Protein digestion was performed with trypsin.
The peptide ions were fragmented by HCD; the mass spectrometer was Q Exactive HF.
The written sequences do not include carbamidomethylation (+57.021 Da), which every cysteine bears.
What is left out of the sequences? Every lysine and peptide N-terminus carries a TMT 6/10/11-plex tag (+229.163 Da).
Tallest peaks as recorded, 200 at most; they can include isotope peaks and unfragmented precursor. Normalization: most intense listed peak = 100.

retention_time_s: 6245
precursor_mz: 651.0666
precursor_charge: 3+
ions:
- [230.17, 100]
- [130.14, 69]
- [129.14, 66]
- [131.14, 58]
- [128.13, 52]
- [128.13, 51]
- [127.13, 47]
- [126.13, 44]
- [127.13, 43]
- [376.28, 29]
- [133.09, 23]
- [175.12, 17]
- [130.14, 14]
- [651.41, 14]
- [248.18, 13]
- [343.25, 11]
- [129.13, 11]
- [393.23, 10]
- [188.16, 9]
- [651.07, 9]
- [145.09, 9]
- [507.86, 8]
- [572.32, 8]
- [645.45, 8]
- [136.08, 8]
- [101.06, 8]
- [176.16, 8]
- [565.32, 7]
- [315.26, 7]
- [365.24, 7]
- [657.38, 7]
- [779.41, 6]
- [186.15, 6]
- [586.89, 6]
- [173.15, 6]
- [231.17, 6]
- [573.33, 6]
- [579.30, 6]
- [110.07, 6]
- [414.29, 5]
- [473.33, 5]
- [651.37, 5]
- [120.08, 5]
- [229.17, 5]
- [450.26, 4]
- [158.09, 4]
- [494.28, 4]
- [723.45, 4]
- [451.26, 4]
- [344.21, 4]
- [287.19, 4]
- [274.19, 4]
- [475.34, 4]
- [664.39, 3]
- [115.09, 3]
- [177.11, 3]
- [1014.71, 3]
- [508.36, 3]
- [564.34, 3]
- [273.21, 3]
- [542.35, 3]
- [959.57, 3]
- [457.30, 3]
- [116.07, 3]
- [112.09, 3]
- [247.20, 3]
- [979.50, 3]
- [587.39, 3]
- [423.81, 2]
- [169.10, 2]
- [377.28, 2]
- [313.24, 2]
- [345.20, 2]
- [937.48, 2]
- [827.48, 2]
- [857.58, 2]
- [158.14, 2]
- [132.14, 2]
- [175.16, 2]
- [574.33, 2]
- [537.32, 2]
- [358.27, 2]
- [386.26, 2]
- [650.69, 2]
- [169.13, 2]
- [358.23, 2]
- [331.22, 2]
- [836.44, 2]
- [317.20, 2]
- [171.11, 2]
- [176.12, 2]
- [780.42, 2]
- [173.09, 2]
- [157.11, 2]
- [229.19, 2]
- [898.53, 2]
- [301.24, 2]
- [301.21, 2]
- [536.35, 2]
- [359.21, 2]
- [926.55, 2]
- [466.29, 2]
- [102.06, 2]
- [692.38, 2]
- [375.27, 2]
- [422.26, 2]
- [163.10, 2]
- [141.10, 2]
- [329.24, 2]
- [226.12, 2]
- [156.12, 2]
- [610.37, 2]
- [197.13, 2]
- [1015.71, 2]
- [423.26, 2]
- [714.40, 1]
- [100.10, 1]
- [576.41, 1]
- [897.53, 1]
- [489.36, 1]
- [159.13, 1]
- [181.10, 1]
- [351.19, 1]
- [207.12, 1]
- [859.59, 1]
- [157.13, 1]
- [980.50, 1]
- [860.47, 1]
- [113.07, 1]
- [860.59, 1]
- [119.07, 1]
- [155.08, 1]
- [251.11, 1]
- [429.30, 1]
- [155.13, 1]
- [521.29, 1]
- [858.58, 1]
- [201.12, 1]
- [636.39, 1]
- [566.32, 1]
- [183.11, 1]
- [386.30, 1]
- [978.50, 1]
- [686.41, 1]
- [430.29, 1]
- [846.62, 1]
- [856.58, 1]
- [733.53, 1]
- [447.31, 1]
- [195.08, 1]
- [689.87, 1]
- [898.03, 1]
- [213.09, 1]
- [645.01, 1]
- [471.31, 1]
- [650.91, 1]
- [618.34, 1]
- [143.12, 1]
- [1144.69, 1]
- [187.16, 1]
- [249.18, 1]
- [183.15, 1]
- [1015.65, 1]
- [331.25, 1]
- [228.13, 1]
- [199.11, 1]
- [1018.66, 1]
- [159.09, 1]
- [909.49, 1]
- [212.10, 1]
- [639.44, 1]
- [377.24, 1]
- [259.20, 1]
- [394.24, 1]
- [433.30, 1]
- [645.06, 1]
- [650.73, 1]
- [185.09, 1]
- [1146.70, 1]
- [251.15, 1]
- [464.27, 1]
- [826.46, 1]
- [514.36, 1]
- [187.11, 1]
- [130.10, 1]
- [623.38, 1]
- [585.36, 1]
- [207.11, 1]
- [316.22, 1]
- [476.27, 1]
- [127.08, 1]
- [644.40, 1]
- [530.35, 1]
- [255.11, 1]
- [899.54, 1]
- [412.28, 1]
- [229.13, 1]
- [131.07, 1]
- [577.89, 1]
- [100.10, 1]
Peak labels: 126.13 = tag reporter; 127.13 = tag reporter; 127.13 = tag reporter; 128.13 = tag reporter; 128.13 = tag reporter; 129.13 = tag reporter; 129.14 = tag reporter; 130.14 = tag reporter; 130.14 = tag reporter; 131.14 = tag reporter; 132.14 = tag reporter 13C; 136.08 = imm. Y; 230.17 = intact tag; 231.17 = intact tag 13C; 358.27 = y1-H2O; 365.24 = a1; 376.28 = y1; 377.28 = y1 13C; 393.23 = b1; 394.24 = b1 13C; 423.81 = y3(2+); 466.29 = a2; 476.27 = b2-H2O; 494.28 = b2; 507.86 = y5(2+); 508.36 = y5(2+) 13C; 537.32 = a3; 565.32 = b3; 566.32 = b3 13C; 577.89 = y7-H2O(2+); 586.89 = y7(2+); 587.39 = y7(2+) 13C; 636.39 = a4; 639.44 = internal PALK; 644.40 = y8(2+); 645.06 = precursor-H2O(3+); 651.07 = precursor(3+); 664.39 = b4; 733.53 = y2; 779.41 = b5; 780.42 = b5 13C; 836.44 = b6; 846.62 = y3; 909.49 = a7; 937.48 = b7; 1014.71 = y5; 1015.71 = y5 13C
Assignment: YTAVDGTPALKK
Assignment confidence: 0.98
Modified residues: only the fixed ones
Molecular formula: C81[13C]12H154N17[15N]3O24
Monoisotopic mass: 1950.1758 Da
Matched intensity: 63%
Bond coverage: 10 of 11
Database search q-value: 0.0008